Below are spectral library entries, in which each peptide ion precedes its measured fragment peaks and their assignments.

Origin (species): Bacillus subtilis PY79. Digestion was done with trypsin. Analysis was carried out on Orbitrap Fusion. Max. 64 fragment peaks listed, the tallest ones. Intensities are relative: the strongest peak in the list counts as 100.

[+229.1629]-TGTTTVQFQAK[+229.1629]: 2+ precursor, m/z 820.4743
    176.16 (I=5)
    178.23 (I=1)
    188.16 (I=4)
    218.15 (I=2)
    230.17 (I=28) cleaved tag
    259.27 (I=100)
    276.14 (I=1) int. QF
    287.19 (I=2)
    303.22 (I=4) a1
    315.26 (I=2)
    331.22 (I=6) b1
    343.26 (I=1)
    376.28 (I=14) y1
    388.24 (I=3) b2
    445.26 (I=1)
    447.31 (I=11) y2
    461.29 (I=3) a3
    478.27 (I=3)
    489.29 (I=6) b3
    546.31 (I=2)
    558.35 (I=2) y3-NH3
    562.34 (I=3) a4
    572.33 (I=2) b4-H2O
    572.40 (I=2)
    575.37 (I=7) y3
    590.34 (I=8) b4
    636.39 (I=5)
    647.36 (I=4)
    663.39 (I=5) a5
    673.37 (I=6) b5-H2O
    675.35 (I=1)
    691.38 (I=17) b5
    722.44 (I=11) y4
    746.43 (I=1)
    762.46 (I=5) a6
    772.44 (I=4) b6-H2O
    790.45 (I=12) b6
    798.46 (I=2)
    807.48 (I=3)
    832.49 (I=1)
    833.47 (I=3) y5-NH3
    850.50 (I=9) y5
    874.49 (I=1)
    890.52 (I=3) a7
    900.50 (I=2) b7-H2O
    918.51 (I=17) b7
    949.57 (I=5) y6
    1021.56 (I=1)
    1037.59 (I=3) a8
    1050.61 (I=3) y7
    1065.58 (I=5) b8
    1082.60 (I=2)
    1151.66 (I=2) y8
    1165.64 (I=2) a9
    1193.64 (I=6) b9
    1264.68 (I=3) b10
    1309.73 (I=3) y10
    1410.78 (I=2)
    1437.78 (I=2)
    1464.80 (I=4)
    1481.81 (I=14)
    1577.92 (I=2)
    1621.92 (I=3)
    1639.95 (I=29) parent
Assignment confidence: 99%

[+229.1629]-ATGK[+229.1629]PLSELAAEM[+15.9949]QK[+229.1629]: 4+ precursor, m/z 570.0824
    102.06 (I=3) Imm-E
    110.07 (I=2)
    120.08 (I=2)
    136.08 (I=1)
    159.09 (I=2)
    195.08 (I=2)
    230.17 (I=13) cleaved tag
    248.18 (I=6)
    259.08 (I=2)
    259.27 (I=31)
    273.21 (I=2) a1
    301.21 (I=3) b1
    376.28 (I=19) y1
    408.27 (I=1)
    433.30 (I=2)
    487.31 (I=10) y2-NH3
    498.33 (I=2)
    499.38 (I=2)
    504.34 (I=15) y2
    530.35 (I=2)
    587.37 (I=11) y3-CH4SO
    616.33 (I=2)
    621.38 (I=4)
    651.37 (I=7) y3
    658.41 (I=1)
    677.92 (I=2)
    681.38 (I=4)
    698.41 (I=4)
    716.42 (I=5) y4-CH4SO
    780.41 (I=2) y4
    787.45 (I=4) y5-CH4SO
    788.54 (I=2) a4
    815.45 (I=2)
    816.54 (I=20) b4
    878.52 (I=2)
    942.61 (I=1)
    943.56 (I=2)
    998.68 (I=3) a6
    1026.67 (I=12) b6
    1044.61 (I=2)
    1072.61 (I=4)
    1082.67 (I=2)
    1084.62 (I=2)
    1085.71 (I=2) a7
    1095.70 (I=8) b7-H2O
    1113.71 (I=13) b7
    1136.61 (I=3)
    1197.71 (I=3)
    1214.75 (I=18) a8
    1224.74 (I=5) b8-H2O
    1242.75 (I=100) b8
    1268.74 (I=2)
    1327.84 (I=13) a9
    1348.72 (I=3)
    1355.83 (I=50) b9
    1398.88 (I=5) a10
    1408.86 (I=1) b10-H2O
    1426.87 (I=42) b10
    1469.92 (I=2) a11
    1497.91 (I=14) b11
    1598.94 (I=2)
    1626.95 (I=8) b12
    1708.02 (I=3)
    1941.12 (I=3)
Assignment confidence: 99%

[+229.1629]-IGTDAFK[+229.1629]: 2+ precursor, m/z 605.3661
    176.16 (I=5)
    178.23 (I=1)
    188.16 (I=4)
    230.17 (I=40) cleaved tag
    248.18 (I=3)
    259.27 (I=100)
    301.24 (I=1)
    315.26 (I=10) a1
    329.24 (I=3)
    343.26 (I=8) b1
    365.22 (I=1)
    376.28 (I=11) y1
    400.28 (I=3) b2
    437.29 (I=1)
    442.32 (I=3)
    473.33 (I=1) a3
    501.33 (I=2) b3
    506.32 (I=1) y2-NH3
    523.35 (I=7) y2
    544.37 (I=1)
    594.38 (I=19) y3
    616.35 (I=22) b4
    659.39 (I=1) a5
    687.39 (I=7) b5
    709.35 (I=1)
    709.41 (I=4) y4
    710.35 (I=2)
    806.46 (I=4) a6
    810.46 (I=3) y5
    823.44 (I=1)
    834.46 (I=6) b6
    852.47 (I=4)
    867.48 (I=19) y6
    873.50 (I=1)
    893.48 (I=1)
    895.47 (I=2)
    980.56 (I=8)
    1007.57 (I=1)
    1033.59 (I=2)
    1034.58 (I=9)
    1051.59 (I=46)
    1165.70 (I=2)
    1191.72 (I=2)
    1209.73 (I=69) parent
Assignment confidence: 99%